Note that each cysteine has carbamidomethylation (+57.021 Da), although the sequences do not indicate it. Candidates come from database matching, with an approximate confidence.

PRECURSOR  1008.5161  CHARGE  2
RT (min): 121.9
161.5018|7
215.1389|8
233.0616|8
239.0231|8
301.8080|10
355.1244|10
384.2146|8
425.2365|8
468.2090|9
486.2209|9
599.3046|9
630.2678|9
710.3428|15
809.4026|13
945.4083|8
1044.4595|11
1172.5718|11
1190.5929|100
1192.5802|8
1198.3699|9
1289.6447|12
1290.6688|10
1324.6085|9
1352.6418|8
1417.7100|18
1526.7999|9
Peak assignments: {"y12": 1190.5929, "y15": 1417.7100, "b7-17": 710.3428, "b8-17": 809.4026, "y12-18": 1172.5718, "b4-18": 468.2090, "b5": 599.3046, "b4": 486.2209, "a2": 215.1389}
Candidate: LEENLGAVPAGSTTDSEVVK
Confidence: 60%
Observed mass: 2015.018 Da

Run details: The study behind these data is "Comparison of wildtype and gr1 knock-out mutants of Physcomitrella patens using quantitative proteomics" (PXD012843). Biological source: Physcomitrium patens. Experimental condition: material: protonema; treatment: high light; time: 1 h; mixed genotypes: wild type background (plastid roGFP2 sensor line) and gr1 knockout. Digest: trypsin. Mass spectrometer Q Exactive, fragmentation HCD.